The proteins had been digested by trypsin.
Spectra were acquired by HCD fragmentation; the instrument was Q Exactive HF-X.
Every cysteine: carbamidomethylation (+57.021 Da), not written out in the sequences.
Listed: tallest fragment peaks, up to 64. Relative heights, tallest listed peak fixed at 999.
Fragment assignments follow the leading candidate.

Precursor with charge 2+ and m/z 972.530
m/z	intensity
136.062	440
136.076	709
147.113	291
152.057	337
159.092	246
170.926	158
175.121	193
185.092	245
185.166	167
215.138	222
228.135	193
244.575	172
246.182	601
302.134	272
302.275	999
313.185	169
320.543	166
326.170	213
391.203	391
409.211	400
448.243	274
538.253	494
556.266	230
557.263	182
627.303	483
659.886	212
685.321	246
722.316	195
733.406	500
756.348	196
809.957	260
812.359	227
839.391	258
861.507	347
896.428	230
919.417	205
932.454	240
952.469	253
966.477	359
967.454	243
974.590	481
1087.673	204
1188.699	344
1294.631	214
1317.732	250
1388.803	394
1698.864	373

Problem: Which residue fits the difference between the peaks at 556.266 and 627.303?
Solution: It works out to 71.037, which fits alanine (A) (residue mass 71.037).

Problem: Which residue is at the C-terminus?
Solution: Lysine, symbol K.

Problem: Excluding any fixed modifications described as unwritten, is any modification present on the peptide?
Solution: Yes, modified as follows: cyclisation to pyroglutamate on the N-terminus.

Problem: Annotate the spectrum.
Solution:
m/z 147.113: y1 +K
m/z 246.182: y2 +V
m/z 448.243: y4 +SD
m/z 733.406: y7 +TAI
m/z 861.507: y8 +K
m/z 974.590: y9 +L
m/z 1087.673: y10 +I
m/z 1188.699: y11 +T
m/z 1388.803: y13 +AE
m/z 809.957: y15^2 +TE
m/z 326.170: b3 +[-17.0265]-QLT
m/z 556.266: b5 +TE
m/z 627.303: b6 +A
m/z 756.348: b7 +E
m/z 1698.864: b16
m/z 409.211: b4-H2O
m/z 538.253: b5-H2O
m/z 839.391: b8-H2O
m/z 952.469: b9-H2O
m/z 215.138: int. LT
m/z 302.134: int. TEA

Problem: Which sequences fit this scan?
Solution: [-17.0265]-QLTTEAETILKTAISDVK
ID confidence: 0.99